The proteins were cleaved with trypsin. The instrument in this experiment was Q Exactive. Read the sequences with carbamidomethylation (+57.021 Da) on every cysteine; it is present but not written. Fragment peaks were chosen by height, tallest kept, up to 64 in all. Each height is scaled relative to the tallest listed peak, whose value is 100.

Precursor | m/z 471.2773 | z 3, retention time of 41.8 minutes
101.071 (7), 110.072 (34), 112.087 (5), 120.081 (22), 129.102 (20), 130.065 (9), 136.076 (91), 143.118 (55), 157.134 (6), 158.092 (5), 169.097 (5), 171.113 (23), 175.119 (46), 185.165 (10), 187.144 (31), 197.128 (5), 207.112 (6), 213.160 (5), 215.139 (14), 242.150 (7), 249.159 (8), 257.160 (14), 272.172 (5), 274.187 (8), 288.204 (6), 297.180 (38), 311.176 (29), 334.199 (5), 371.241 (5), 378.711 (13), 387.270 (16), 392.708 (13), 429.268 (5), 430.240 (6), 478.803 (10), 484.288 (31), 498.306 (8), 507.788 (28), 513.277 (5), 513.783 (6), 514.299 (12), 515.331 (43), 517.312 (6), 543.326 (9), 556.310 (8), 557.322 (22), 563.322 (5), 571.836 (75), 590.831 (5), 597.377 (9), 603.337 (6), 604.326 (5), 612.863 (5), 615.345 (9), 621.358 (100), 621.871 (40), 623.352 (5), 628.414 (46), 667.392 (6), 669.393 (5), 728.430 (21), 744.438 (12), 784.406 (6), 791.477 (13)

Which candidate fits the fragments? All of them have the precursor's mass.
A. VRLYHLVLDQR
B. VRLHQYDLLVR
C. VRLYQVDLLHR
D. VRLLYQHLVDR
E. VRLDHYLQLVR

E, that is, VRLDHYLQLVR. Matches among the b and y ions: 2 for A, 4 for B, 1 for C, 1 for D and 11 for E.

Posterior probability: 99%
Marked peaks: 175.119 -> y1, 274.187 -> y2, 387.270 -> y3, 515.331 -> y4, 628.414 -> y5, 791.477 -> y6, 484.288 -> b4, 311.176 -> b5(2+), 784.406 -> b6, 392.708 -> b6(2+), 513.277 -> b8(2+), 158.092 -> y1-NH3, 257.160 -> y2-NH3, 498.306 -> y4-NH3, 120.081 -> b2-NH3(2+), 603.337 -> b5-H2O, 185.165 -> internal-LV-CO, 213.160 -> internal-LV, 242.150 -> internal-LQ, 101.071 -> immonium Q, 110.072 -> immonium H, 112.087 -> immonium R-NH3, 136.076 -> immonium Y, 513.783 -> b8(2+) isotope